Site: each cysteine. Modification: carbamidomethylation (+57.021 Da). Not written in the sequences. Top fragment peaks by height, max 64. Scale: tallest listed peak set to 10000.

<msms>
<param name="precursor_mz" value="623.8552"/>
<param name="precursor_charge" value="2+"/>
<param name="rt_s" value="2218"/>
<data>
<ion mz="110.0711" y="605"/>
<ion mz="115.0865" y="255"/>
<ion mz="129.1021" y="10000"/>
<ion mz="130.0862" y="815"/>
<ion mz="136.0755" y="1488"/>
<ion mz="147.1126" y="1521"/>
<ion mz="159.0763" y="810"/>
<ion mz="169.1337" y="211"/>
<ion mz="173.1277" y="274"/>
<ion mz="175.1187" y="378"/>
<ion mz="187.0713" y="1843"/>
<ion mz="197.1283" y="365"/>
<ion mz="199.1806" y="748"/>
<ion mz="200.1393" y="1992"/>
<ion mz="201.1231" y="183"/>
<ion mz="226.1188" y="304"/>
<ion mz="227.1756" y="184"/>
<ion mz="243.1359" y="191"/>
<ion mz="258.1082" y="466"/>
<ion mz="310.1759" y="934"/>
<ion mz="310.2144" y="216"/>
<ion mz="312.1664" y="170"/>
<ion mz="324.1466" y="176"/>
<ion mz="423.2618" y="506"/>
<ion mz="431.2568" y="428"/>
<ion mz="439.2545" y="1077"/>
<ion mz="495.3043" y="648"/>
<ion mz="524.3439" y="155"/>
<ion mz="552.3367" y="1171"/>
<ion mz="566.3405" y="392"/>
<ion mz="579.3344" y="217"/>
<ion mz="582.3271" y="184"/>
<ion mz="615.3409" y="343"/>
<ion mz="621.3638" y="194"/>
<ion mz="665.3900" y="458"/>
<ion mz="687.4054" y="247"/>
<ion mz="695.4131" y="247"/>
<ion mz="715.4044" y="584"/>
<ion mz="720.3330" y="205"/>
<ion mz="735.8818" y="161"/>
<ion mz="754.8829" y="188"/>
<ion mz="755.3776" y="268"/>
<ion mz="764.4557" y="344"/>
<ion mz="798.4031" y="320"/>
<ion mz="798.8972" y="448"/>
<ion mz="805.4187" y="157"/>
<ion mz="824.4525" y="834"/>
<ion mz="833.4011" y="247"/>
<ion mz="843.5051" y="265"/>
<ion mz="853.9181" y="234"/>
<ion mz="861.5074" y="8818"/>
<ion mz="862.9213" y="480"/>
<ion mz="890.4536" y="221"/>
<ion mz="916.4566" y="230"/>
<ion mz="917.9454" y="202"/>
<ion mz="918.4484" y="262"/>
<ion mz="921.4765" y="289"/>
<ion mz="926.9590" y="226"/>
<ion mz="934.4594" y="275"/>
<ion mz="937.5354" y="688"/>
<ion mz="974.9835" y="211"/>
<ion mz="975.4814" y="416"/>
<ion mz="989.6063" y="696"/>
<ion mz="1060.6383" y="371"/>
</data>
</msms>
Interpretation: DAAKPVIELYK - 99%
PTMs: none
Calculated mass: 1245.6969 Da
Precursor error: -0.8 ppm
Intensity explained: 81%
Cleavages seen: 10 of 10
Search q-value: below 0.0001
Peak identities:
mz,ion
129.10,y1-18
861.51,y7
200.14,AK internal
187.07,b2
147.11,y1
136.08,immonium Y
552.34,PVIEL internal
439.25,PVIE internal
310.18,y2
824.45,b8
130.09,y1-17
159.08,a2
989.61,y8
937.54,b9
495.30,y8(2+)
715.40,PVIELY internal
423.26,y3
258.11,b3
665.39,y5
431.26,y7(2+)
566.34,y10(2+)
1060.64,y9
197.13,PV internal
764.46,y6
615.34,precursor-17(2+)
843.51,y7-18
695.41,b7
310.21,PVI internal
169.13,PV-28 internal
243.14,IE internal
582.33,b6

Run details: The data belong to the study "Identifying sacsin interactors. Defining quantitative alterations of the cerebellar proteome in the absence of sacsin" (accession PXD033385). Species in the dataset: Homo sapiens and Mus musculus. Conditions of this sample: strain: C57BL/6; material: cerebellum; genotype: wild type; extract: whole tissue lysate (8 M urea); method: Orbitrap Exploris 480. Proteins were digested with trypsin. Fragmented using HCD.